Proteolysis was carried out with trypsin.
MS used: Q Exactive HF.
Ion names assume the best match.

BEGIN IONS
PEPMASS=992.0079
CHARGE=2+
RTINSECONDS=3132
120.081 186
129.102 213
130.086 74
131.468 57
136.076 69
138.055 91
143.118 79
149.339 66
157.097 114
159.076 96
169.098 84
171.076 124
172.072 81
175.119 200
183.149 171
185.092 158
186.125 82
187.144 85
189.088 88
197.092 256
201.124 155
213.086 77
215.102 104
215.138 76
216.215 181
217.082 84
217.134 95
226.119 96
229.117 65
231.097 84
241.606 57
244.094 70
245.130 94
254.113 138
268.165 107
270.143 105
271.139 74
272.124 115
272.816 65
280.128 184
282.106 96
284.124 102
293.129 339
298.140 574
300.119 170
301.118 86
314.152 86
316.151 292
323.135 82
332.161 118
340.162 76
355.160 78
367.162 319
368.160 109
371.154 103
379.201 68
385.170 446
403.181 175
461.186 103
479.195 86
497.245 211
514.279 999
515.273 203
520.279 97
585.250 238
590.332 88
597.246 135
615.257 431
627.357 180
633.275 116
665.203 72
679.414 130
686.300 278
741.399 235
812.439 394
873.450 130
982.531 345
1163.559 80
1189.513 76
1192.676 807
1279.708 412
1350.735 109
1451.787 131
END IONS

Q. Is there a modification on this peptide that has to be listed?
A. Yes (acetylation on the N-terminus).

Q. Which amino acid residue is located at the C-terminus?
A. Arginine [R].

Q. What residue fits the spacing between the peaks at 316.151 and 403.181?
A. Delta = 87.030; match: serine (S) (residue mass 87.032).

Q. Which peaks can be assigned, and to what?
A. 157.097 is int. SP-CO, 159.076 is int. AS, 171.076 is int. TS-H2O, 175.119 is y1, 185.092 is int. SP, 189.088 is int. TS, 197.092 is b2-H2O, 213.086 is int. ET-H2O, 215.102 is b2, 217.082 is int. SE, 231.097 is int. ET, 268.165 is int. PIG, 298.140 is b3-H2O, 316.151 is b3, 340.162 is int. PNQ, 385.170 is b4-H2O, 403.181 is b4, 497.245 is y4-NH3, 514.279 is y4, 615.257 is b6-H2O, 627.357 is y5, 633.275 is b6, 686.300 is b7-H2O, 741.399 is y6, 812.439 is y7, 982.531 is y9, 1192.676 is y11, 1279.708 is y12, 1350.735 is y13, 1451.787 is y14

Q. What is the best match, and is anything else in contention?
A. (ac)-ATTSETASPIGIANLPNQR [99%]